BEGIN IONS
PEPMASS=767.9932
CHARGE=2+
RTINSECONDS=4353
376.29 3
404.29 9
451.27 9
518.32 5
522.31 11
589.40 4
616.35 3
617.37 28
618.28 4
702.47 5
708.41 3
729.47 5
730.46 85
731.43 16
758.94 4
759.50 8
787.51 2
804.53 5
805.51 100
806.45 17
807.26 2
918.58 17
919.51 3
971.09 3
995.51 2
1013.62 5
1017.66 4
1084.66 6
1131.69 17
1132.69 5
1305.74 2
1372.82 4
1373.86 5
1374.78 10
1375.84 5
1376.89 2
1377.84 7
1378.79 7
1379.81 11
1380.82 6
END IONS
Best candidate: [TMTpro]-VNVIPSVAK[TMTpro] (secure)
Theoretical neutral mass: 1533.9740 Da
Share of listed intensity explained: 81%
Bond coverage: 7 of 8
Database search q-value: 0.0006
Measured neutral mass: 1533.972 Da
Matched peaks:
* 376.29 = a1
* 404.29 = b1
* 451.27 = y1
* 518.32 = b2
* 522.31 = y2
* 589.40 = a3
* 617.37 = b3
* 618.28 = b3 iso1
* 702.47 = a4
* 708.41 = y4
* 730.46 = b4
* 731.43 = b4 iso1
* 758.94 = parent-H2O 2+
* 787.51 = y5-H2O
* 805.51 = y5
* 806.45 = y5 iso1
* 918.58 = y6
* 919.51 = y6 iso1
* 995.51 = b7-H2O
* 1013.62 = b7
* 1017.66 = y7
* 1084.66 = b8
* 1131.69 = y8
* 1132.69 = y8 iso1

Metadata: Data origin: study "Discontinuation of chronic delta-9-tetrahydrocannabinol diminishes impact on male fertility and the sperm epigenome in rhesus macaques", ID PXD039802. The sample analysed here came from Macaca mulatta. The sample: run type: fraction series; material: seminal fluid; mixed conditions: pre-THC, moderate THC, heavy THC and post-discontinuation samples plus pooled reference. Proteolytic enzyme: trypsin. Measured on Orbitrap Fusion. Low-resolution MS/MS; allow 0.5 m/z on fragment masses.